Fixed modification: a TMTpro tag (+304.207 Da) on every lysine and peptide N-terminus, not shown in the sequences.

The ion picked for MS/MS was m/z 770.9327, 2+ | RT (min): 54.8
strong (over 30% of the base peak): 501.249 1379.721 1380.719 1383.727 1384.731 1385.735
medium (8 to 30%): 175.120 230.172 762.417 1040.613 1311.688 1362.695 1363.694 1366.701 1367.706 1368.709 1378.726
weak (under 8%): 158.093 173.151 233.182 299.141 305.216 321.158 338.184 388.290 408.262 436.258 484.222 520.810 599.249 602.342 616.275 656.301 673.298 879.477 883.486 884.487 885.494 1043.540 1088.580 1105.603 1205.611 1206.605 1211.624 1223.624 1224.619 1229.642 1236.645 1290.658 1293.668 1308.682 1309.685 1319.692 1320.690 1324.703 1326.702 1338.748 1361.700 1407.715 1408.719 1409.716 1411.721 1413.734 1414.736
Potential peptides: {"MKGDYYR": "very high, 99%"}
Chemical formula: C57[13C]14H111N13[15N]4O18S
Calculated monoisotopic mass: 1539.8365 Da
Matched intensity: 24%
Backbone bonds with an ion: 6 of 6
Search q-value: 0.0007
Peak annotations:
175.120,y1
338.184,y2
501.249,y3
616.275,y4
673.298,y5
1105.603,y6
436.258,b1
1040.613,b4
520.810,b4^2
602.342,b5^2
158.093,y1-NH3
321.158,y2-NH3
484.222,y3-NH3
599.249,y4-NH3
1088.580,y6-NH3
408.262,a1
762.417,p-NH3^2
305.216,cleaved tag

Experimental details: In terms of species, the sample is from Mus musculus. Hippocampal tissue fractions run on short gels, in-gel trypsin digestion, TMT18-plex labelling, pooled, basic pH RP fractionation, nano C18 90 min gradient LC-MS/MS on Orbitrap Exploris 480, data-dependent HCD. The sample: run type: fraction series; material: hippocampus; fraction: 7. The peptides result from digestion with trypsin. Spectra were acquired by HCD fragmentation; the instrument was Orbitrap Exploris 480.